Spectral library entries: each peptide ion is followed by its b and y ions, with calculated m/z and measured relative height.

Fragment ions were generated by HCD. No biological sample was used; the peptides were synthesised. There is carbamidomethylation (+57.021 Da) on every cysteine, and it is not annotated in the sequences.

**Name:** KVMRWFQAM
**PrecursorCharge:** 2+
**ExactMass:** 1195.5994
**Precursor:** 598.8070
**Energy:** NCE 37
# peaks
1068.512 [621] y8
1047.556 [110] b8
976.519 [329] b7
969.443 [999] y7
848.460 [475] b6
838.403 [219] y6
701.392 [122] b5
524.281 [49] b8++
515.312 [195] b4
488.763 [85] b7++
424.734 [183] b6++
228.171 [37] b2
221.095 [219] y2
150.058 [890] y1

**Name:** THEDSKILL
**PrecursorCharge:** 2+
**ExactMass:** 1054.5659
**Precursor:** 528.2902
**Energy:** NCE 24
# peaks
924.479 [80] b8
817.467 [609] y7
811.394 [450] b7
698.310 [260] b6
688.424 [110] y6
573.397 [90] y5
570.215 [50] b5
483.183 [80] b4
477.766 [330] y8++
462.743 [999] b8++
406.201 [220] b7++
368.156 [140] b3
358.270 [30] y3
245.186 [470] y2
239.114 [649] b2

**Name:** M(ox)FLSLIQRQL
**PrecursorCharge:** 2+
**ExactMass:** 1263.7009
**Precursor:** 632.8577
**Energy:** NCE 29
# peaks
1117.673 [70] y9
1005.555 [30] b8
970.604 [470] y8
857.520 [999] y7
770.488 [280] y6
721.395 [30] b6
657.404 [480] y5
608.311 [50] b5
567.310 [40] b9++
544.320 [440] y4
503.281 [40] b8++
495.227 [110] b4
485.806 [10] y8++
416.262 [220] y3
408.195 [849] b3
295.111 [779] b2
260.160 [30] y2
132.102 [10] y1

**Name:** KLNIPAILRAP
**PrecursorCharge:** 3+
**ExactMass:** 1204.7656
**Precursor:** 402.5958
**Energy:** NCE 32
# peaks
750.487 [30] b7
737.467 [110] y7
640.414 [599] y6
637.403 [290] b6
569.377 [629] y5
566.366 [40] b5
469.313 [619] b4
456.293 [999] y4
369.237 [90] y7++
356.229 [130] b3
343.209 [190] y3
320.711 [90] y6++
285.192 [30] y5++
283.687 [20] b5++
242.186 [40] b2
228.650 [20] y4++
187.108 [60] y2
116.071 [90] y1

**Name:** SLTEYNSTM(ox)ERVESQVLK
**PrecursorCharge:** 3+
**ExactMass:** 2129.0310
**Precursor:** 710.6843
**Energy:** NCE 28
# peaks
992.470 [10] b17++
965.465 [999] y16++
914.941 [420] y15++
850.420 [999] y14++
768.888 [490] y13++
711.867 [250] y12++
668.350 [110] y11++
574.356 [20] y5
544.309 [10] y9++
431.214 [40] b4
359.265 [20] y3
302.171 [130] b3
260.197 [110] y2
201.123 [340] b2
147.113 [110] y1